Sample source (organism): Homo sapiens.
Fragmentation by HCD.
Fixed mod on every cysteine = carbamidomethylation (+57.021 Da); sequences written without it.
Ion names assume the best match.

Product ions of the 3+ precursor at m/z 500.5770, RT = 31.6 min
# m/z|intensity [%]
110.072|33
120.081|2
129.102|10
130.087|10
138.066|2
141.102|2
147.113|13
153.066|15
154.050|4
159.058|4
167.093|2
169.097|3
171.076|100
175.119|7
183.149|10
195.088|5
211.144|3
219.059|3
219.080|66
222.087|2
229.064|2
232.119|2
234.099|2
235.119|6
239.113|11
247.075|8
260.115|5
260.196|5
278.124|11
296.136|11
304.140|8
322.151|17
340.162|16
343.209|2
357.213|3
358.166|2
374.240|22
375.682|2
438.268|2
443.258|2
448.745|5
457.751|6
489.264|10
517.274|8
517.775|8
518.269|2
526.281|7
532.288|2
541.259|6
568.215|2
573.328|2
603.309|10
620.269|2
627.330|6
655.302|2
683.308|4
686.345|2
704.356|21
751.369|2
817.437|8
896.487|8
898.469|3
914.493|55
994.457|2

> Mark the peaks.
147.113,y1 +K
260.196,y2 +I
374.240,y3 +N
489.264,y4 +N[Deamidated]
603.309,y5 +N
704.356,y6 +T
817.437,y7 +L
914.493,y8 +P
457.751,y8 2+
526.281,y9 2+ +H
627.330,y11 2+ +TT
247.075,b2 +DM
129.102,y1-H2O
130.087,y1-NH3
357.213,y3-NH3
686.345,y6-H2O
896.487,y8-H2O
448.745,y8-H2O 2+
517.274,y9-H2O 2+
229.064,b2-H2O
568.215,b5-H2O
219.080,a2
183.149,internal PL-CO
211.144,internal PL
235.119,internal HP
239.113,internal TH
322.151,internal TTH-H2O
340.162,internal TTH
541.259,internal PLTNN[Deamidated]
655.302,internal PLTNN[Deamidated]N
110.072,imm. H
517.775,y9-H2O 2+ isotope

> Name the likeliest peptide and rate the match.
DMTTHPLTNN[Deamidated]NIK
Conf.: fairly confident
Alternative assignments: nothing close

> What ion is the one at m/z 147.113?
m/z 147.113 represents y1, namely the last residue (K), charge 1+.